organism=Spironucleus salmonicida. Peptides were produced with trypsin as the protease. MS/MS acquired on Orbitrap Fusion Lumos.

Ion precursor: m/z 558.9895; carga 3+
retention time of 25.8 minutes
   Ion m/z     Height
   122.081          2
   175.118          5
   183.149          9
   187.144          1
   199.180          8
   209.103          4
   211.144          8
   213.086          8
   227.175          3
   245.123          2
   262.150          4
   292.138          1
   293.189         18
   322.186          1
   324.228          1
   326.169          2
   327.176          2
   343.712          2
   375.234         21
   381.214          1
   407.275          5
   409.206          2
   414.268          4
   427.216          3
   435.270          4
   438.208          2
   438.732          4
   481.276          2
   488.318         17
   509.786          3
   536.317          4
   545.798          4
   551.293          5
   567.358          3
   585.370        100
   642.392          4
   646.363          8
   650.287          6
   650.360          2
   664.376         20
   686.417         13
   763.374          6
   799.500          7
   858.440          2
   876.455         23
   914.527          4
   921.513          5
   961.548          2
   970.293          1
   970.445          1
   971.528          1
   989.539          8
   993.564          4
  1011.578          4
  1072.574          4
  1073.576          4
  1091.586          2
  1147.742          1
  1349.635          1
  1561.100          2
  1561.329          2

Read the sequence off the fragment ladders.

The precursor ion at m/z 558.9895 carries charge 3+, so its neutral mass is 1673.947 Da.

y ladder (C-terminus first), start = water + proton (19.018):
y1 175.118: +156.100 = R
y2 262.150: +87.032 = S
y3 375.234: +113.084 = L/I
y4 488.318: +113.084 = L/I
y5 585.370: +97.052 = P
y6 686.417: +101.047 = T
y7 799.500: +113.083 = L/I
y8 914.527: +115.027 = D
y9 1011.578: +97.051 = P
From the final y ion to the whole peptide (MH+): 663.38 = residues left unassigned

b ladder, starting at 1.007 for a proton, read from the N-terminus:
b2 227.175: +226.168 = a gap consistent with L/I + L/I
b4 435.270: +208.095 = perhaps A + H (order unknown)
b5 536.317: +101.047 = T
b6 664.376: +128.059 = Q
b8 876.455: +212.079 = perhaps D + P (order unknown)
b9 989.539: +113.084 = L/I

Combined: <226.168><208.095>TQPDLTPLLSR. These steps give only the mass of each gap. Read L as L or I.

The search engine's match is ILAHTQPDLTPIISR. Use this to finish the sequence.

226.168: IL, 226.168 by calculation
208.095: AH, 208.096 by calculation
Total: 1673.946 Da calculated, 1673.947 Da from the precursor.

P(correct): 99%
Labelled peaks: y1+ = 175.12; PI-CO internal = 183.15; a2+ = 199.18; AH internal = 209.10; PI internal = 211.14; PD internal = 213.09; b2+ = 227.18; y2-NH3+ = 245.12; y2+ = 262.15; y5++ = 293.19; LAH internal = 322.19; PII internal = 324.23; PDL internal = 326.17; y6++ = 343.71; y3+ = 375.23; b7++ = 381.21; a4+ = 407.28; PDLT internal = 427.22; b4+ = 435.27; AHTQ internal = 438.21; b8++ = 438.73; y4+ = 488.32; b5+ = 536.32; b10++ = 545.80; y5-H2O+ = 567.36; y5+ = 585.37; b6-H2O+ = 646.36; b6+ = 664.38; y6+ = 686.42; y7+ = 799.50; b8-H2O+ = 858.44; b8+ = 876.46; y8+ = 914.53; a9+ = 961.55; b9-H2O+ = 971.53; b9+ = 989.54; y9-H2O+ = 993.56; y9+ = 1011.58; b10-H2O+ = 1072.57; b10-H2O+ M+1 = 1073.58